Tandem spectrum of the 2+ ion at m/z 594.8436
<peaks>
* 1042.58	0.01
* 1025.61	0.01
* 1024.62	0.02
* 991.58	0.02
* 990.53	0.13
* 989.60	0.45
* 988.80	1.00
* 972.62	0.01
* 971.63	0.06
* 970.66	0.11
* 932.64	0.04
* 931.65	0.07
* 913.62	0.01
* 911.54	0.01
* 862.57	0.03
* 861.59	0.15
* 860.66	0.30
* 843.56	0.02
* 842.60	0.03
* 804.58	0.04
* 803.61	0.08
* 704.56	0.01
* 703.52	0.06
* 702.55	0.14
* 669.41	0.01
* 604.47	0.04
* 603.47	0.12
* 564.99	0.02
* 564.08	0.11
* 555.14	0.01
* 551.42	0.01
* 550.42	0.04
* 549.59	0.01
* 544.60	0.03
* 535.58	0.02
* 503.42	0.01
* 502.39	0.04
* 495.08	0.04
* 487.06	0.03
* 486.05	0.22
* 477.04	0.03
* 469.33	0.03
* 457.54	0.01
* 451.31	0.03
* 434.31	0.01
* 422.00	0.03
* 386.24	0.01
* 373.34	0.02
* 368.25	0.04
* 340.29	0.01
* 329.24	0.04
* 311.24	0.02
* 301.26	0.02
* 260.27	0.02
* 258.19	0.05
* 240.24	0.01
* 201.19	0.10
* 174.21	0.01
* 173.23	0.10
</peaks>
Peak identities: 260.27 = y2+, 373.34 = y3+, 502.39 = y4+, 603.47 = y5+, 702.55 = y6+, 803.61 = y7+, 860.66 = y8+, 931.65 = y9+, 988.80 = y10+, 495.08 = y10++, 544.60 = y11++, 201.19 = b2+, 258.19 = b3+, 329.24 = b4+, 842.60 = y8-H2O+, 970.66 = y10-H2O+, 486.05 = y10-H2O++, 368.25 = b5-H2O+, 469.33 = b6-H2O+, 173.23 = a2+, 301.26 = a4+, 503.42 = y4+ 13C, 604.47 = y5+ 13C, 703.52 = y6+ 13C, 804.58 = y7+ 13C, 861.59 = y8+ 13C, 932.64 = y9+ 13C, 989.60 = y10+ 13C
Ranked matches: {"TVGAGTVTEIIK": "99%"}
Mods: none
Formula: C52H93N13O18
Share of listed intensity explained: 81%
Bonds covered: 10 of 11
Measured neutral mass: 1187.673 Da
Residues the ladder does not order: I11-K12

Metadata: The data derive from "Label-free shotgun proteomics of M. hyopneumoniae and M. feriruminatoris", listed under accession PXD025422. Organisms in this study: Mesomycoplasma hyopneumoniae 232 and Mycoplasma feriruminatoris. Conditions of this sample: strain: 232; material: cells; medium: Hayflick medium without glucose with 0.5% sodium pyruvate; time: 48 h growth. The digest was prepared with trypsin. Measured on LTQ Orbitrap Velos (CID). Fragment m/z values are accurate only to about 0.5.